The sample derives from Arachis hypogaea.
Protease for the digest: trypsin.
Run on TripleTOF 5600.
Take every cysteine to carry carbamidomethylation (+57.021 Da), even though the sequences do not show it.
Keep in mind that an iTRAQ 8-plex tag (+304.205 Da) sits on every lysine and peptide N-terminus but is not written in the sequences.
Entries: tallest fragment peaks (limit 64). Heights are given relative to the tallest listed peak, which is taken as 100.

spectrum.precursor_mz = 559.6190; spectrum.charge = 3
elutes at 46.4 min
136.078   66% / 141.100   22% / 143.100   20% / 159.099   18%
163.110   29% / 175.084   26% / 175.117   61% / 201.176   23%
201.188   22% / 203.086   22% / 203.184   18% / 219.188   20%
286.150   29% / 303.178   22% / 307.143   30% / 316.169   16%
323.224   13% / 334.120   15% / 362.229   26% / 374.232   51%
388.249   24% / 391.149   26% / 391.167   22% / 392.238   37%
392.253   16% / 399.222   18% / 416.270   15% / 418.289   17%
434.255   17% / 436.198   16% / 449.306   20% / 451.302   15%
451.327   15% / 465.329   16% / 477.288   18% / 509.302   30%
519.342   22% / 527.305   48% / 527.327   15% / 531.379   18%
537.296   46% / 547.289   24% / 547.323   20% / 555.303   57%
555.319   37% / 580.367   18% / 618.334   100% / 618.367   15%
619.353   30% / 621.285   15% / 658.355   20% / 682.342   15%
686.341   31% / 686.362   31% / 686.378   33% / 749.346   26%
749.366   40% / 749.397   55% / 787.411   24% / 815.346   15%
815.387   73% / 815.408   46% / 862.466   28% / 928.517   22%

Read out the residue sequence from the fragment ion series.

A neutral mass of 1675.835 Da follows from the precursor at m/z 559.6190 with charge 3+.

y ladder (C-terminus first), start = water + proton (19.018):
y1 175.117: +156.099 = R
y2 303.178: +128.061 = Q
y4 547.289: +244.111 = perhaps F + P, or L/I + M (order unknown)
y5 618.334: +71.045 = A
y6 749.366: +131.032 = M
y7 862.466: +113.100 = L/I
Spacing between the final y ion and MH+: 814.38 = residues left unassigned

b series, N-terminal end first, starting from the mass of a proton (1.007):
b1 392.238: +391.231 = S with the terminal +304.21
b2 555.303: +163.065 = Y
b3 686.341: +131.038 = M
b4 815.387: +129.046 = E

Sequence with mass gaps: SYMELMA{244.111}QR. L stands for leucine or isoleucine, which have the same mass.

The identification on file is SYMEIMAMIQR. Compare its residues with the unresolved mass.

- MI: calculated 244.125, observed 244.111
The peptide's calculated mass is 1675.840 Da.

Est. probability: 0.99
Peak labels: 618.334 is y5, 815.387 is b4, 136.078 is imm(Y), 175.117 is y1, 555.303 is b2, 527.305 is a2, 537.296 is b2-H2O, 749.366 is y6, 392.238 is b1, 686.341 is b3, 286.150 is y2-NH3, 862.466 is y7, 547.289 is y4, 303.178 is y2, 658.355 is a3, 316.169 is internal-IMA, 334.120 is internal-MAM